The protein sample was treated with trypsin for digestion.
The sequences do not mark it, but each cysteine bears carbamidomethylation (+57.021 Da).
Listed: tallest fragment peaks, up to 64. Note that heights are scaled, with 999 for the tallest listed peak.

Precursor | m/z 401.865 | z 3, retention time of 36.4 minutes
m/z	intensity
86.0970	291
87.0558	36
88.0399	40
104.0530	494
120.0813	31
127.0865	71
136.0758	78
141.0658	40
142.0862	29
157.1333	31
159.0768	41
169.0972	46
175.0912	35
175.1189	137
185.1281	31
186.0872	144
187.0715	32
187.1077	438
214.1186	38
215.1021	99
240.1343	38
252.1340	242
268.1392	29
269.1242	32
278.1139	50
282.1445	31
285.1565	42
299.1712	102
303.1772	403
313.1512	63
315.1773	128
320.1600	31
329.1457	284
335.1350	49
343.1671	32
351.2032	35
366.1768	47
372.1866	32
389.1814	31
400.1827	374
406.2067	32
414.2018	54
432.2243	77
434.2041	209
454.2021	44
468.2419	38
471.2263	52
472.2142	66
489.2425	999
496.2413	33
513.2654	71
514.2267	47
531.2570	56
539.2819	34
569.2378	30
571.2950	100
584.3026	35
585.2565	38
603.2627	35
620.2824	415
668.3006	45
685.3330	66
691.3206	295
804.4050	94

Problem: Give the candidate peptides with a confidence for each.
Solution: DVNALAMGEQR (99%)

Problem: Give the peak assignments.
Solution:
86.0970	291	immonium L/I
87.0558	36	immonium N
88.0399	40	a1
104.0530	494	immonium M
120.0813	31	?
127.0865	71	?
136.0758	78	?
141.0658	40	?
142.0862	29	?
157.1333	31	int. AL-CO
159.0768	41	int. GE-CO
169.0972	46	?
175.0912	35	?
175.1189	137	y1
185.1281	31	int. AL
186.0872	144	int. NA
187.0715	32	int. GE
187.1077	438	a2
214.1186	38	int. VN
215.1021	99	b2
240.1343	38	?
252.1340	242	?
268.1392	29	?
269.1242	32	?
278.1139	50	?
282.1445	31	?
285.1565	42	int. VNA
299.1712	102	int. NAL
303.1772	403	y2
313.1512	63	?
315.1773	128	?
320.1600	31	?
329.1457	284	b3
335.1350	49	?
343.1671	32	?
351.2032	35	?
366.1768	47	?
372.1866	32	a4
389.1814	31	?
400.1827	374	b4
406.2067	32	?
414.2018	54	?
432.2243	77	y3
434.2041	209	?
454.2021	44	?
468.2419	38	?
471.2263	52	y4-H2O
472.2142	66	y4-NH3
489.2425	999	y4
496.2413	33	b5-NH3
513.2654	71	b5
514.2267	47	?
531.2570	56	?
539.2819	34	?
569.2378	30	?
571.2950	100	?
584.3026	35	b6
585.2565	38	?
603.2627	35	y5-NH3
620.2824	415	y5
668.3006	45	?
685.3330	66	?
691.3206	295	y6
804.4050	94	y7